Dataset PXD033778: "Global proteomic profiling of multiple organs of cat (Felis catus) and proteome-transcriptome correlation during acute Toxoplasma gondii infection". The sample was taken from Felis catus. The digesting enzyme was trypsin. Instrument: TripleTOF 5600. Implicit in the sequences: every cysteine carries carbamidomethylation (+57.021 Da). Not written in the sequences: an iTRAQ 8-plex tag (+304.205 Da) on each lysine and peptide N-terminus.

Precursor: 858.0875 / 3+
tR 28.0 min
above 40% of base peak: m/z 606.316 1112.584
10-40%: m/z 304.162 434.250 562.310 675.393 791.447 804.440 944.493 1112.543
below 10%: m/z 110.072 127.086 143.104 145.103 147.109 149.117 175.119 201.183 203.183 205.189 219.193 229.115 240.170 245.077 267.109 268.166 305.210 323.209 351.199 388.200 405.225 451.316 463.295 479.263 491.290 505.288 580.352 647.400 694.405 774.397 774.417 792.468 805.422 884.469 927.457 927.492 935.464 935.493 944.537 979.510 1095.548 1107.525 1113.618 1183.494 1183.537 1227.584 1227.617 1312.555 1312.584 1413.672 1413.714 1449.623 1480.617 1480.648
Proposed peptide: EAGIEMGDEEDLSTPNEK
Estimated probability: 99%
Bonds covered: 12 of 17
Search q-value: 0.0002
Source protein: Aspartate--tRNA ligase, cytoplasmic (DARS1, A0ABI7YHC1)
Residues: 357-374
Organism: Felis catus
Identified fragments: y1 451.316, y2 580.352, y3 694.405, y4 791.447, b1 434.250, b2 505.288, b3 562.310, b4 675.393, b5 804.440, b6 935.493, b8 1107.525, b11 1480.648, y4-NH3 774.417, a4 647.400, whole tag 305.210